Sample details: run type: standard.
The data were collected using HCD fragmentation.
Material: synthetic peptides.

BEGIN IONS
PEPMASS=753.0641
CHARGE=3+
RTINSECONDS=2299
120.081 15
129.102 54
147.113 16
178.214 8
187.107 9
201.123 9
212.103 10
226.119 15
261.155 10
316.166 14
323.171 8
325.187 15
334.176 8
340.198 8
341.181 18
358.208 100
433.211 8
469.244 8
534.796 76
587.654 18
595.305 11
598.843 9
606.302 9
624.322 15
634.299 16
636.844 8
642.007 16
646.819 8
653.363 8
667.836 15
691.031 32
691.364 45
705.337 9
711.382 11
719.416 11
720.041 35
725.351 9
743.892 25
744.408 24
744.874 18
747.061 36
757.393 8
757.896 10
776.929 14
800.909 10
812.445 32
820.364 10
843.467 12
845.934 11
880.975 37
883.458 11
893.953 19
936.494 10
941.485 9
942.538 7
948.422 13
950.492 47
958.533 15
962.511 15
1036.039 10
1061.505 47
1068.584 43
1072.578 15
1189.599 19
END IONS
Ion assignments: 147.113 -> y1 +K; 261.155 -> y2 +N; 358.208 -> y3 +P; 744.408 -> y6 +SWI; 843.467 -> y7 +V; 1068.584 -> y9 +PQ; 534.796 -> y9²⁺; 598.843 -> y10²⁺ +K; 719.416 -> y12²⁺ +QL; 776.929 -> y13²⁺ +D; 812.445 -> y14²⁺ +A; 880.975 -> y15²⁺ +H; 962.511 -> y16²⁺ +Y; 642.007 -> y16³⁺; 1036.039 -> y17²⁺ +F; 691.031 -> y17³⁺; 720.041 -> y18³⁺ +S; 187.107 -> b2 +VS; 334.176 -> b3 +F; 634.299 -> b5 +YH; 705.337 -> b6 +A; 820.364 -> b7 +D; 948.422 -> b8 +Q; 1061.505 -> b9 +L; 1189.599 -> b10 +K; 595.305 -> b10²⁺; 757.393 -> b13²⁺ +PQV; 800.909 -> b14²⁺ +S; 893.953 -> b15²⁺ +W; 950.492 -> b16²⁺ +I; 129.102 -> y1-H2O; 340.198 -> y3-H2O; 341.181 -> y3-NH3; 316.166 -> b3-H2O; 941.485 -> b16-H2O²⁺; 606.302 -> a5; 747.061 -> precursor-H2O³⁺; 212.103 -> internal-PN; 226.119 -> internal-PQ; 325.187 -> internal-PQV; 711.382 -> internal-PQVSWI; 120.081 -> immonium F; 691.364 -> y17³⁺ isotope; 757.896 -> b13²⁺ isotope
Peptide call: VSFYHADQLKPQVSWIPNK - secure
Modified residues: none; Calculated monoisotopic mass: 2256.1691 Da; Mass error: +0.6 ppm; Bonds covered: 17 of 18; Precursor neutral mass: 2256.170 Da; Residues the ladder does not order: P11-Q12